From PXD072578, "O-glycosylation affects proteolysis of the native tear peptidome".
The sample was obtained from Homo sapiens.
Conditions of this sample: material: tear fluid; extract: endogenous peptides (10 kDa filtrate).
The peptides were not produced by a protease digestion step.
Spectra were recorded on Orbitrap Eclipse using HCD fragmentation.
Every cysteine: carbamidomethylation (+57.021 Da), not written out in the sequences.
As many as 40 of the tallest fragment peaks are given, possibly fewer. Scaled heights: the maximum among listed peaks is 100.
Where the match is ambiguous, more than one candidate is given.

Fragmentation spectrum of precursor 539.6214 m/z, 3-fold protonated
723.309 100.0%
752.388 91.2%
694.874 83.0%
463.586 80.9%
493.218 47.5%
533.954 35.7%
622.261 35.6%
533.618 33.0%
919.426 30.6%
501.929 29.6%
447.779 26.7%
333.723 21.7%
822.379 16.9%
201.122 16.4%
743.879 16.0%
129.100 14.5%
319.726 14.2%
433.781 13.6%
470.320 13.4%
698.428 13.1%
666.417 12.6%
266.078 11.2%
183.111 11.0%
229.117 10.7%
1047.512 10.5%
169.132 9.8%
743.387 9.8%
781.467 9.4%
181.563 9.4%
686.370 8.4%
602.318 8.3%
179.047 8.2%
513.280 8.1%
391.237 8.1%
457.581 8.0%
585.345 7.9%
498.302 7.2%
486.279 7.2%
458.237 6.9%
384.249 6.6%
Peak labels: 179.047 (y1), 266.078 (y2), 493.218 (y4), 622.261 (y5), 723.309 (y6), 822.379 (y7), 919.426 (y8), 1047.512 (y9), 602.318 (y10++), 694.874 (y12++), 463.586 (y12+++), 752.388 (y13++), 501.929 (y13+++), 229.117 (b2), 698.428 (b6), 447.779 (b8++), 498.302 (b9++), 686.370 (y12-NH3++), 743.387 (y13-H2O++), 743.879 (y13-NH3++), 201.122 (a2), 533.618 (parent-H2O+++), 533.954 (parent-NH3+++), 458.237 (internal-TEAR), 470.320 (internal-GKRK)
Best match: LDGKRKPVTEARSC
Confidence in the match: 0.99
Formula: C66H117N23O22S
Monoisotopic mass: 1615.8464 Da
Matched intensity: 82%
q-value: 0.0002
From protein: Lactotransferrin (LTF, P02788)
Location: 595-608
Species: Homo sapiens
Stretches of unproven order: G3-K4, A11-R12